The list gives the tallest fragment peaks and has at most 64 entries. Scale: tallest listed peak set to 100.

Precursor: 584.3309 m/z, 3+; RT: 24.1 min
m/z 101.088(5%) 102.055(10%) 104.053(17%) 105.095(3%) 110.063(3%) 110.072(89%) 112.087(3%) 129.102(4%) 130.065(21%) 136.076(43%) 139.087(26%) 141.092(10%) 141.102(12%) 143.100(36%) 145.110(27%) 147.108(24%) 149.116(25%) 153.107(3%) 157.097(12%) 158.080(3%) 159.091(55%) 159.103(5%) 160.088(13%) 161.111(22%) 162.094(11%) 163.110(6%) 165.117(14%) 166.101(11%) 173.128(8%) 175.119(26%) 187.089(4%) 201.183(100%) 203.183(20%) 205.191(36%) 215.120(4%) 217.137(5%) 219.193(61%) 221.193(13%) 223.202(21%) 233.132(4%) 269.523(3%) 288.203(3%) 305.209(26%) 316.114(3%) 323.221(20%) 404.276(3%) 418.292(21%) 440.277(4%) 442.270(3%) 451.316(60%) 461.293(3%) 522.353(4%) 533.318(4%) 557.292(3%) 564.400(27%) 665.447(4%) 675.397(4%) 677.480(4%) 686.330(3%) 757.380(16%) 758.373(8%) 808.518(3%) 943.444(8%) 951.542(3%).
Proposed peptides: {"(itraq8)-HDEAWMILK(itraq8)": "99%"}
Molecular formula: C66[13C]14H127N19[15N]2O20S; Error: +0.6 ppm; Bond coverage: 8 of 8; Stretches of unproven order: none
Assignments:
451.32: y(1)
564.40: y(2)
677.48: y(3)
808.52: y(4)
533.32: y(6)^2+
442.27: b(1)
557.29: b(2)
686.33: b(3)
757.38: b(4)
943.44: b(5)
102.06: imm. E
104.05: imm. M
110.07: imm. H
159.09: imm. W
305.21: whole tag

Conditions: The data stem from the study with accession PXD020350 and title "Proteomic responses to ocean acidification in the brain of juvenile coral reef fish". Species of origin: Acanthochromis polyacanthus. The proteins underwent trypsin digestion. Data acquired on Q Exactive HF.